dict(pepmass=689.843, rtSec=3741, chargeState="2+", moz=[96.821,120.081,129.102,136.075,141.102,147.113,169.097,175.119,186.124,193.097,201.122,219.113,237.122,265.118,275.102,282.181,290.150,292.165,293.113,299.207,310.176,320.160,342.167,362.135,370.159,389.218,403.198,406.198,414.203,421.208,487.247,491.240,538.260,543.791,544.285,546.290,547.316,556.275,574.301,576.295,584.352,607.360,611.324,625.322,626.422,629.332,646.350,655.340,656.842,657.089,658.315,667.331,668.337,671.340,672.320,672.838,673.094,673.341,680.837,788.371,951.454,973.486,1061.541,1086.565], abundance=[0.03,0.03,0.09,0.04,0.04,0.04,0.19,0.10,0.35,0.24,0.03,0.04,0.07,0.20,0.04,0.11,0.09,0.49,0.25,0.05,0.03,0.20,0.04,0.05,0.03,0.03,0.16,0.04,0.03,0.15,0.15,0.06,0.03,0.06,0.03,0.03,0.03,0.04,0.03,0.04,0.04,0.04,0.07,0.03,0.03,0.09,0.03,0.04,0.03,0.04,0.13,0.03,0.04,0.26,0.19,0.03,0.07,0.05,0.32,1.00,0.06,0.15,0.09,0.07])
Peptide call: EYIK[Carbamidomethyl]PAEQGMR
P(correct): 90%
Formula: C59H95N17O19S
Explained intensity: 46%
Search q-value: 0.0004
Labelled peaks: imm(Y) (136.08) | PA-CO internal (141.10) | PA internal (169.10) | y(1) (175.12) | a(2) (265.12) | b(2)-H2O (275.10) | b(2) (293.11) | IK[Carbamidomethyl] internal (299.21) | b(3) (406.20) | y(8)^2 (487.25) | y(4) (491.24) | y(9)^2 (543.79) | y(10)^2 (625.32) | b(5)-NH3 (671.34) | precursor-H2O^2 (680.84) | y(7) (788.37) | y(8) (973.49) | y(9) (1086.57)

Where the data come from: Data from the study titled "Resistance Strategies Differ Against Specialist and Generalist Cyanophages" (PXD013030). The digesting enzyme was trypsin. Spectra were recorded on Q Exactive using HCD fragmentation.